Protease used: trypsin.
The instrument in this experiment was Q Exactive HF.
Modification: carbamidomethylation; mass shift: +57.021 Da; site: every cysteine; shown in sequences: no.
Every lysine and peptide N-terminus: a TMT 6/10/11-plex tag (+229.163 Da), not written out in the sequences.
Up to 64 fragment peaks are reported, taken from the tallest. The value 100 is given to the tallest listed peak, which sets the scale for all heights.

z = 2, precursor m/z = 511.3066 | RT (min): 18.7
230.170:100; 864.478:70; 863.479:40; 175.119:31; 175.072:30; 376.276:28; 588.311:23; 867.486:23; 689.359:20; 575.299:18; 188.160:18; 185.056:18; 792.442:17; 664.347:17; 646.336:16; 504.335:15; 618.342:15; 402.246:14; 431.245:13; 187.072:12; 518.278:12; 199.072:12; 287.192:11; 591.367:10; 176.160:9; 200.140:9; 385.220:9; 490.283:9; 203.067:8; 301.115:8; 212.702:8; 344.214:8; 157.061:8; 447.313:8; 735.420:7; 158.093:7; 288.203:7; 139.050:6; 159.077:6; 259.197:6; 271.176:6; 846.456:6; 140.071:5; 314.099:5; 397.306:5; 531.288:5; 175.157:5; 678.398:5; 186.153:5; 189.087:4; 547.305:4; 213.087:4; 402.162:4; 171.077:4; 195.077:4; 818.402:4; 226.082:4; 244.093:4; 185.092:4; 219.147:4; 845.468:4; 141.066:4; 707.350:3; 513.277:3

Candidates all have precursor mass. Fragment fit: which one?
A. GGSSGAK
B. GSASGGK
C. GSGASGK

Candidate A, GGSSGAK.

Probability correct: 0.99
Labelled peaks: 230.170 = cleaved tag | 259.197 = a1 | 287.192 = b1 | 344.214 = b2 | 376.276 = y1 | 431.245 = b3 | 447.313 = y2 | 490.283 = a4 | 504.335 = y3 | 518.278 = b4 | 547.305 = a5 | 575.299 = b5 | 591.367 = y4 | 618.342 = a6 | 646.336 = b6 | 678.398 = y5 | 735.420 = y6